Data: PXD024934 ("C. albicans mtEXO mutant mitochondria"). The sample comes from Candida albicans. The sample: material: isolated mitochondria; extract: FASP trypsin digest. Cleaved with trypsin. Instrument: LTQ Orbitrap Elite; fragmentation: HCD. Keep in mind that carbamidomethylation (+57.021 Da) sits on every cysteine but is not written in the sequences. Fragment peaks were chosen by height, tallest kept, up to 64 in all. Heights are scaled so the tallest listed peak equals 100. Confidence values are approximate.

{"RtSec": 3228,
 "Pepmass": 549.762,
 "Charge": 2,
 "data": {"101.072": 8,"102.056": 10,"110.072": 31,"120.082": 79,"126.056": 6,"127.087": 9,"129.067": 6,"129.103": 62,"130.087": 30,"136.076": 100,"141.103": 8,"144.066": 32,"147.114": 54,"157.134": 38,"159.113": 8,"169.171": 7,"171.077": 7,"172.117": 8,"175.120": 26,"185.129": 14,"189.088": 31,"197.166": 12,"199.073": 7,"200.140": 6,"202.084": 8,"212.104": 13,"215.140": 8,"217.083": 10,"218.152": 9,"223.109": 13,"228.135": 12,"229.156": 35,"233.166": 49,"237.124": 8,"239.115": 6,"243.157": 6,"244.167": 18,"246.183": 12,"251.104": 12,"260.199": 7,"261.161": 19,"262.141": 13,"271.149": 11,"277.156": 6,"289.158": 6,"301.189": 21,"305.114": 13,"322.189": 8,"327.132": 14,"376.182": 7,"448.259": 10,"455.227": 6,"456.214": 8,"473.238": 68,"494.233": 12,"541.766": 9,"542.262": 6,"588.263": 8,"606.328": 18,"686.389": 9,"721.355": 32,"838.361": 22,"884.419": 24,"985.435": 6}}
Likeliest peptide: IFSYDPNDK [confident]
Calculated mass: 1097.5029 Da | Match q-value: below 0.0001 | Protein's organism: Candida albicans | Observed mass: 1097.509 Da | Order not shown by the fragments: S3-Y4
Explained peaks: imm. Y = 136.076; imm. F = 120.082; y4 = 473.238; y1-H2O = 129.103; y1 = 147.114; a2 = 233.166; y1-NH3 = 130.087; y7 = 838.361; b2 = 261.161; int. DPN = 327.132; y2 = 262.141; int. SY-CO = 223.109; int. PN = 212.104; int. SY = 251.104; y4-NH3 = 456.214; y5 = 588.263; y4++ = 237.124; y3 = 376.182; y8 = 985.435; y4-H2O = 455.227